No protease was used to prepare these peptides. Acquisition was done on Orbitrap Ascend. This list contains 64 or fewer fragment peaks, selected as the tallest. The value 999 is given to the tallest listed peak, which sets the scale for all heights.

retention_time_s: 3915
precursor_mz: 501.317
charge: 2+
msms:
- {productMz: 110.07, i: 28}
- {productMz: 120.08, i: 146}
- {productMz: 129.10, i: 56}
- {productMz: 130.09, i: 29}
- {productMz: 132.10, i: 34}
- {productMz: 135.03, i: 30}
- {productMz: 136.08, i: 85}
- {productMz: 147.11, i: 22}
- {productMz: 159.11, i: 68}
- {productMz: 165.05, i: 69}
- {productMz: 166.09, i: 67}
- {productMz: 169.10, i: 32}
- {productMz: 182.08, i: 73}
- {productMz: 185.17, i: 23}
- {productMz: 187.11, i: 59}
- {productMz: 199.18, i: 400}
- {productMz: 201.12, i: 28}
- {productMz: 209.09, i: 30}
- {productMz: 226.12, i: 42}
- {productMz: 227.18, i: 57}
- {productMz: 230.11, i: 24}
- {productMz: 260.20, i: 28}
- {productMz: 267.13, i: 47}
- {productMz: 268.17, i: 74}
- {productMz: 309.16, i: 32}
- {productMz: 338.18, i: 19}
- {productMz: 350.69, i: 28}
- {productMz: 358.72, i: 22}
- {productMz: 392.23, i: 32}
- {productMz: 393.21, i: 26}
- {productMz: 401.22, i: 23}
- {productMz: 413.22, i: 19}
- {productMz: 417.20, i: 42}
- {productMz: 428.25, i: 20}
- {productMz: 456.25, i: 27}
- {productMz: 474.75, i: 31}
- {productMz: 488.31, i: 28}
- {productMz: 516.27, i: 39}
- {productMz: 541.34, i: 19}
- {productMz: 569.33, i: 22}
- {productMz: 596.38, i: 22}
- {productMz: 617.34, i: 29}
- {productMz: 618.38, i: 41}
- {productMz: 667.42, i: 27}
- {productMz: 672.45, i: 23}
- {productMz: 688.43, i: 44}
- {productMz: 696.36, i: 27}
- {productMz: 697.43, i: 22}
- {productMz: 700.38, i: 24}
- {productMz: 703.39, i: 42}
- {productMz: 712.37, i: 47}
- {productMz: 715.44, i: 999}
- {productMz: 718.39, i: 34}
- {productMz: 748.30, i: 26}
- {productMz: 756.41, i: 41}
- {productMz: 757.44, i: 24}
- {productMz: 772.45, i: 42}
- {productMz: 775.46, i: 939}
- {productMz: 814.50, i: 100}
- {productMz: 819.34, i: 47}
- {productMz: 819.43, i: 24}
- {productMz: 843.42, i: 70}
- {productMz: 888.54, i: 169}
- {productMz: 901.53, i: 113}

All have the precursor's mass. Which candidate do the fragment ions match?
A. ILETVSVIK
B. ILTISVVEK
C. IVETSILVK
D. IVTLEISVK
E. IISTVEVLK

E (IISTVEVLK).

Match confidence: probable, 90%
Lower-ranked matches: ILSSDLIKI, unlikely, 5%
Fragment ions for the first candidate: {"y1 +K": 147.11, "y2 +L": 260.20, "y4 +EV": 488.31, "y6 +TV": 688.43, "y7 +S": 775.46, "y8 +I": 888.54, "b2 +II": 227.18, "y1-H2O": 129.10, "y1-NH3": 130.09, "a2": 199.18, "internal STVE": 417.20}